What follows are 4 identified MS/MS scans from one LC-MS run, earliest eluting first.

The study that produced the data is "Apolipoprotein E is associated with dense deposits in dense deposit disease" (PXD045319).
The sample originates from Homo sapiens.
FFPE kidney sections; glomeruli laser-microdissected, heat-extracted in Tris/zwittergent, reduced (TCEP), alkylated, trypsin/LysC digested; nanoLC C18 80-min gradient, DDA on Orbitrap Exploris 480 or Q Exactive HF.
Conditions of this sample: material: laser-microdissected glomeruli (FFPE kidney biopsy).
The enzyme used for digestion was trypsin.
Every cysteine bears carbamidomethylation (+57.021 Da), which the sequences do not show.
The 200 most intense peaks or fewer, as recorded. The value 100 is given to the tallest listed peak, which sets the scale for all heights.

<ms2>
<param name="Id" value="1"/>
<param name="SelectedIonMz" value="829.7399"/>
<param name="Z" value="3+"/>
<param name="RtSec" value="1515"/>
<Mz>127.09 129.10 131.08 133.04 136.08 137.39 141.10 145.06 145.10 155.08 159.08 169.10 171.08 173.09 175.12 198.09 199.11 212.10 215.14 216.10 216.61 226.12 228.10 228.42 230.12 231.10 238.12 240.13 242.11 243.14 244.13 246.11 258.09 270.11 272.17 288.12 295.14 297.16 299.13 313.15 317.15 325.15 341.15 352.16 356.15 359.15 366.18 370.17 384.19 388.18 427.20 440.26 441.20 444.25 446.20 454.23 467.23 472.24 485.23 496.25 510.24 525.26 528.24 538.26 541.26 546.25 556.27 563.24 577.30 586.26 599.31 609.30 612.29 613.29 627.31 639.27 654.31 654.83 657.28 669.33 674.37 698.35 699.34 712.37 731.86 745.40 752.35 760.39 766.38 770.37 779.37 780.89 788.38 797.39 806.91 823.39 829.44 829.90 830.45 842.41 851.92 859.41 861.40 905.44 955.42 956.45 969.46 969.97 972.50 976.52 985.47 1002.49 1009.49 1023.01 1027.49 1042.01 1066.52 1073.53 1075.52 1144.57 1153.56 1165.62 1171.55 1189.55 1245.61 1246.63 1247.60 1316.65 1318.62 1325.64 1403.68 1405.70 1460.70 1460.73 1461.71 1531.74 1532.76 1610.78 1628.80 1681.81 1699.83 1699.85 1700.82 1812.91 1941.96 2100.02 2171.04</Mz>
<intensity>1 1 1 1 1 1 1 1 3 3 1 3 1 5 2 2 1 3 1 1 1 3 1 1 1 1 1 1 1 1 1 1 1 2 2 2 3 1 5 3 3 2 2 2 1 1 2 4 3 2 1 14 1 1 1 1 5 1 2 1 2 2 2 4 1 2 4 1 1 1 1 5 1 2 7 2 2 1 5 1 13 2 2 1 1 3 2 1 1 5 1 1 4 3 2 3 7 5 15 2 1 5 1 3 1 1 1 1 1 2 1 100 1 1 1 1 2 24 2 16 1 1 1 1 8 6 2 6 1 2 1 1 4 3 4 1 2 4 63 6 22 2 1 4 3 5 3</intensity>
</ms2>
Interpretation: ATGSAGTEIAPAGSATAAPCAPHPAPR
Probability: 0.99
Ion assignments: 175.12: y1 | 272.17: y2 | 440.26: y4 | 674.37: y6 | 745.40: y7 | 905.44: y8 | 1002.49: y9 | 1073.53: y10 | 1144.57: y11 | 1245.61: y12 | 1316.65: y13 | 1403.68: y14 | 1460.70: y15 | 1531.74: y16 | 766.38: y16(2+) | 1628.80: y17 | 1699.83: y18 | 1812.91: y19 | 1941.96: y20 | 2100.02: y22 | 2171.04: y23 | 173.09: b2 | 230.12: b3 | 317.15: b4 | 388.18: b5 | 546.25: b7 | 788.38: b9 | 859.41: b10 | 1171.55: b14 | 985.47: y9-17 | 1610.78: y17-18 | 1681.81: y18-18 | 1042.01: y22-17(2+) | 155.08: b2-18 | 212.10: b3-18 | 299.13: b4-18 | 370.17: b5-18 | 427.20: b6-18 | 528.24: b7-18 | 657.28: b8-18 | 770.37: b9-18 | 1009.49: b12-18 | 1066.52: b13-18 | 1325.64: b16-18 | 145.10: a2 | 760.39: a9 | 131.08: internal TG-28 | 141.10: internal AP-28 | 145.06: internal GS | 159.08: internal TG | 169.10: internal AP | 198.09: internal GSA-18 | 216.10: internal GSA | 226.12: internal PAG | 228.10: internal TGS-18 | 231.10: internal TE | 240.13: internal APA | 244.13: internal ATA | 246.11: internal TGS | 258.09: internal PC | 270.11: internal GTE-18 | 288.12: internal GTE | 297.16: internal APAG | 313.15: internal PAGS | 359.15: internal AGTE | 384.19: internal PAGSA | 563.24: internal PCAPH | 133.04: Imm-C(cam) | 1246.63: y12 13C | 1461.71: y15 13C | 1532.76: y16 13C

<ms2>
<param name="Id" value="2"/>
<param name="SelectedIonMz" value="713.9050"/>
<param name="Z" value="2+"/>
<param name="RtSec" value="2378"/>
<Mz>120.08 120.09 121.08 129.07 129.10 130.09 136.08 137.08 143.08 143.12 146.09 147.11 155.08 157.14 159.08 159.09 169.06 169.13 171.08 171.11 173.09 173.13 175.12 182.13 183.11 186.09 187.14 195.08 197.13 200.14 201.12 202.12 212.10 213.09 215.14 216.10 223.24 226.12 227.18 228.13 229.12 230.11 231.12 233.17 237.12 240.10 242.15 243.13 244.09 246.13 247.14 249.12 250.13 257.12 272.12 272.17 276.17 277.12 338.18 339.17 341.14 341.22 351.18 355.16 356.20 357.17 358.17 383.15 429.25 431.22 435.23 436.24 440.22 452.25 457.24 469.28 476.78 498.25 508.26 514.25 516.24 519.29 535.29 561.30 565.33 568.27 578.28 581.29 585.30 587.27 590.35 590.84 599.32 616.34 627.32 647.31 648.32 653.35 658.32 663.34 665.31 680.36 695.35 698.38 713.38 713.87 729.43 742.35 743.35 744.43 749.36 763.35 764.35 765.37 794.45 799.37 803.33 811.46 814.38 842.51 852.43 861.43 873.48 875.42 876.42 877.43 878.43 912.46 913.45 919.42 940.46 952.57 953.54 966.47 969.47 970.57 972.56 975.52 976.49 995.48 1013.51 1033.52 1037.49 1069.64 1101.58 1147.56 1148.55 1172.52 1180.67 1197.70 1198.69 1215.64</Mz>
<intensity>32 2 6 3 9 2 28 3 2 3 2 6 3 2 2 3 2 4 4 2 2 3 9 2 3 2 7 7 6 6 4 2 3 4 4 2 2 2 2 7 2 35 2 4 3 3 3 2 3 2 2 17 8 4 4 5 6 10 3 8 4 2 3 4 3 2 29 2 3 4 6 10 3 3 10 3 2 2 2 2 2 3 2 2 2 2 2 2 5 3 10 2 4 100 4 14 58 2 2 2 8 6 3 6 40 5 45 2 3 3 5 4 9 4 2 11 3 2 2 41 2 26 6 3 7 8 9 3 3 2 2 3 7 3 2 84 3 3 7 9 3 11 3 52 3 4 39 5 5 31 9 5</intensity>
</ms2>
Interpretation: TQQVQLLPSGVTR
Probability: 0.99
Ion assignments: 175.12: y1 | 276.17: y2 | 519.29: y5 | 616.34: y6 | 729.43: y7 | 842.51: y8 | 970.57: y9 | 1069.64: y10 | 1197.70: y11 | 230.11: b2 | 358.17: b3 | 457.24: b4 | 585.30: b5 | 698.38: b6 | 811.46: b7 | 599.32: y6-17 | 953.54: y9-17 | 476.78: y9-18(2+) | 1180.67: y11-17 | 590.35: y11-18(2+) | 590.84: y11-17(2+) | 212.10: b2-18 | 213.09: b2-17 | 341.14: b3-17 | 440.22: b4-17 | 568.27: b5-17 | 794.45: b7-17 | 202.12: a2 | 429.25: a4 | 173.13: internal VT-28 | 183.11: internal VT-18 | 200.14: internal QV-28 | 201.12: internal VT | 227.18: internal LL | 228.13: internal QV | 242.15: internal QL | 257.12: internal QQ | 341.22: internal VQL | 469.28: internal QVQL | 231.12: b2 13C

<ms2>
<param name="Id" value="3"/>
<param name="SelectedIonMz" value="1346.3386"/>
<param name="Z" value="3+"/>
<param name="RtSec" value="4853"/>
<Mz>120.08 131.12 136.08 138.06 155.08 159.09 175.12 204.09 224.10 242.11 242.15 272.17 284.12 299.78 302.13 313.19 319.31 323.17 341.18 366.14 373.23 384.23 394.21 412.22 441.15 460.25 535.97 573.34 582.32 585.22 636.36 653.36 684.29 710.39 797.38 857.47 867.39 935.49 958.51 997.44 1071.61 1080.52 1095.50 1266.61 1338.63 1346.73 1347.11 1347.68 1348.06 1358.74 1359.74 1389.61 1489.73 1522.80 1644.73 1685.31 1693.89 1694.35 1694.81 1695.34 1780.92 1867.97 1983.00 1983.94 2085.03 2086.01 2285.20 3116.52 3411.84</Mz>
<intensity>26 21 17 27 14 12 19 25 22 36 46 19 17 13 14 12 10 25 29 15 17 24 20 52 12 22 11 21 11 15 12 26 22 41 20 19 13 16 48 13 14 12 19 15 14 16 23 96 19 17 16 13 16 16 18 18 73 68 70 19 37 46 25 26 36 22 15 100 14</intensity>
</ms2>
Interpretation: LQPGSVAPGNGEEVISFATVTDSTSAYSSLLTFHLSTPR
Probability: 0.90
Ion assignments: 175.12: y1 | 272.17: y2 | 373.23: y3 | 460.25: y4 | 573.34: y5 | 710.39: y6 | 857.47: y7 | 958.51: y8 | 1071.61: y9 | 636.36: y11(2+) | 1358.74: y12 | 1780.92: y16 | 1867.97: y17 | 1983.00: y18 | 3116.52: y29 | 242.15: b2 | 582.32: b6 | 653.36: b7 | 224.10: internal PGS-18 | 242.11: internal PGS | 341.18: internal PGSV | 412.22: internal PGSVA | 120.08: Imm-F | 136.08: Imm-Y | 1359.74: y12 13C

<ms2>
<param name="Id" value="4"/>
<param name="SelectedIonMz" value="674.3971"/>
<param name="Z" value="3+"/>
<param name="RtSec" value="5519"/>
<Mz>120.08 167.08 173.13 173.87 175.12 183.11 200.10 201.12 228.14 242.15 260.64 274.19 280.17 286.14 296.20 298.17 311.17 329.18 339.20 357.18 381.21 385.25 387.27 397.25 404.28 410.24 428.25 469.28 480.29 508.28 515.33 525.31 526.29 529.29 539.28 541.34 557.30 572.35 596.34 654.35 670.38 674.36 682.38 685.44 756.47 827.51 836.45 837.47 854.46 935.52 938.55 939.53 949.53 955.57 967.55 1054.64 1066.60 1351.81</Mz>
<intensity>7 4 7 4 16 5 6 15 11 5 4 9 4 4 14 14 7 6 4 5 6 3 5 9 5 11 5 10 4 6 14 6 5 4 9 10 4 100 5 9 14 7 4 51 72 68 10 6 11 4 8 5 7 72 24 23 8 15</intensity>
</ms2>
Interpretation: ISLAGVEPSLVQAALGQLVR
Probability: 0.99
Ion assignments: 175.12: y1 | 274.19: y2 | 387.27: y3 | 515.33: y4 | 572.35: y5 | 685.44: y6 | 756.47: y7 | 827.51: y8 | 955.57: y9 | 1054.64: y10 | 1351.81: y13 | 201.12: b2 | 385.25: b4 | 541.34: b6 | 670.38: b7 | 854.46: b9 | 967.55: b10 | 938.55: y9-17 | 183.11: b2-18 | 296.20: b3-18 | 836.45: b9-18 | 949.53: b10-18 | 173.13: a2 | 200.10: internal QA | 228.14: internal VQ | 242.15: internal QL | 280.17: internal PSL-18 | 286.14: internal GVE | 298.17: internal PSL | 329.18: internal SLAG | 357.18: internal AGVE | 397.25: internal PSLV | 428.25: internal SLVQ | 596.34: internal PSLVQA